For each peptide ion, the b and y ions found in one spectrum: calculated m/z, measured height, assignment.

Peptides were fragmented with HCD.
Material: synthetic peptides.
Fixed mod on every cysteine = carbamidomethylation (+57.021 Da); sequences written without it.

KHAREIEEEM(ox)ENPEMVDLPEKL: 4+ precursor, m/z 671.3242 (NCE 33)
132.102 5 y1
243.650 8 y4(2+)
260.197 45 y2
266.161 6 b2
300.192 2 y5(2+)
368.217 1 b6(2+)
374.856 2 b9(3+)
389.239 6 y3
423.868 6 b10(3+)
432.738 4 b7(2+)
466.882 4 b11(3+)
472.760 1 y8(2+)
486.292 100 y4
493.299 2 b4
497.259 11 b8(2+)
504.896 15 b12(3+)
537.247 3 b13(3+)
561.781 38 b9(2+)
580.262 2 b14(3+)
585.807 17 y10(2+)
599.376 29 y5
622.342 3 b5
635.298 39 b10(2+)
699.820 28 b11(2+)
714.403 29 y6
735.426 4 b6
756.841 84 b12(2+)
805.367 3 b13(2+)
813.472 18 y7
864.469 5 b7
869.889 27 b14(2+)
935.409 6 b15(2+)
944.512 25 y8
993.511 5 b8
1042.457 3 b17(2+)
1073.555 4 y9
1122.554 5 b9
1170.608 6 y10

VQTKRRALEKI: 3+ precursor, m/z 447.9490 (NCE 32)
132.102 20 y1
228.134 7 b2
260.197 4 y2
385.243 2 b6(2+)
420.762 2 b7(2+)
477.304 4 b8(2+)
541.825 41 b9(2+)
557.856 14 y9(2+)
605.873 100 b10(2+)
613.378 12 b5
621.886 25 y10(2+)

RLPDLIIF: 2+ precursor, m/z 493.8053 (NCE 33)
166.086 18 y1
270.192 1 b2
279.170 19 y2
482.272 26 b4
595.356 73 b5
708.440 100 b6
821.524 14 b7

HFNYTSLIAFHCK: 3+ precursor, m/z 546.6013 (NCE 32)
147.113 2 y1
222.605 2 y3(2+)
285.135 24 b2
296.139 7 y4(2+)
307.143 33 y2
331.658 12 y5(2+)
332.148 5 b5(2+)
375.664 1 b6(2+)
388.200 12 y6(2+)
399.178 15 b3
444.202 41 y3
444.742 2 y7(2+)
488.258 1 y8(2+)
488.748 2 b8(2+)
538.781 1 y9(2+)
562.241 22 b4
591.271 40 y4
662.308 100 y5
750.321 36 b6
750.869 2 y12(2+)
775.392 52 y6
863.405 35 b7
888.476 9 y7
975.508 14 y8
976.489 9 b8
1047.526 2 b9
1076.556 3 y9
1194.594 1 b10

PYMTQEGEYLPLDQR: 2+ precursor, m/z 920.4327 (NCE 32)
175.119 12 y1
261.123 73 b2
303.178 100 y2
392.164 20 b3
628.341 95 y5
741.425 20 y6
750.313 8 b6
904.489 32 y7
1090.553 65 y9
1219.595 40 y10
1347.654 18 y11
1448.702 32 y12
1579.742 22 y13

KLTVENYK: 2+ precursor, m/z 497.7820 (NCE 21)
147.113 10 y1
242.186 24 b2
310.176 3 y2
343.234 4 b3
424.219 9 y3
424.729 2 b7(2+)
433.735 2 y7(2+)
442.302 4 b4
553.262 9 y4
571.345 4 b5
652.330 13 y5
685.388 4 b6
753.378 100 y6
848.451 12 b7
866.462 80 y7

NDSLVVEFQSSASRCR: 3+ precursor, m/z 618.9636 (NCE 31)
175.119 5 y1
230.077 27 b2
317.109 10 b3
430.193 5 b4
476.225 2 y8(2+)
549.759 16 y9(2+)
614.280 26 y10(2+)
663.815 89 y11(2+)
713.349 100 y12(2+)
769.891 42 y13(2+)
813.407 77 y14(2+)
870.920 14 y15(2+)

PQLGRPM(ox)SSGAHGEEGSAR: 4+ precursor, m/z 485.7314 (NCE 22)
226.119 25 b2
412.536 17 b12(3+)
474.558 17 b14(3+)
534.574 25 y16(3+)
572.269 100 y17(3+)
614.955 50 y18(3+)
705.316 8 y7

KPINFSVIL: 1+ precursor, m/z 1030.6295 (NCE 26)
339.239 10 b3
453.282 8 b4
600.350 25 b5
687.382 18 b6
786.451 86 b7
899.535 100 b8
902.535 6 y8

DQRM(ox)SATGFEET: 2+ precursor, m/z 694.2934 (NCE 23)
120.066 9 y1
244.093 7 b2
249.108 23 y2
378.151 20 y3
400.194 6 b3
432.187 3 b8(2+)
505.722 24 b9(2+)
525.219 6 y4
547.229 8 b4
570.243 70 b10(2+)
582.241 10 y5
634.261 8 b5
634.764 100 b11(2+)
636.780 2 y11(2+)
683.288 20 y6
705.298 43 b6
754.325 4 y7
806.346 40 b7
841.357 2 y8
863.368 20 b8
988.393 1 y9
1010.436 47 b9
1139.479 43 b10
1144.494 4 y10
1268.521 4 b11

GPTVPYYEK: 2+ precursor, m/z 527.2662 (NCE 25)
147.113 2 y1
155.081 11 b2
256.129 18 b3
276.155 1 y2
350.171 10 y5(2+)
355.198 11 b4
439.219 3 y3
498.755 6 y8(2+)
602.282 2 y4
699.335 100 y5
798.403 12 y6
899.451 16 y7

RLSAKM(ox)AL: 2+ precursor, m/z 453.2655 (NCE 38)
132.102 16 y1
203.139 15 y2
270.192 2 b2
278.682 2 b5(2+)
350.174 2 y3
352.200 7 b6(2+)
357.224 6 b3
387.718 3 b7(2+)
428.262 30 b4
556.357 100 b5
703.392 2 b6

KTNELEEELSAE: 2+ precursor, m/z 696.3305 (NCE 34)
148.060 100 y1
219.098 66 y2
230.150 2 b2
306.130 17 y3
344.193 2 b3
358.185 2 b6(2+)
419.214 4 y4
422.706 2 b7(2+)
473.235 11 b4
487.227 4 b8(2+)
586.320 17 b5
587.285 5 b10(2+)
715.362 21 b6
844.405 24 b7
973.447 47 b8
1086.531 14 b9
1173.563 6 b10
1244.600 1 b11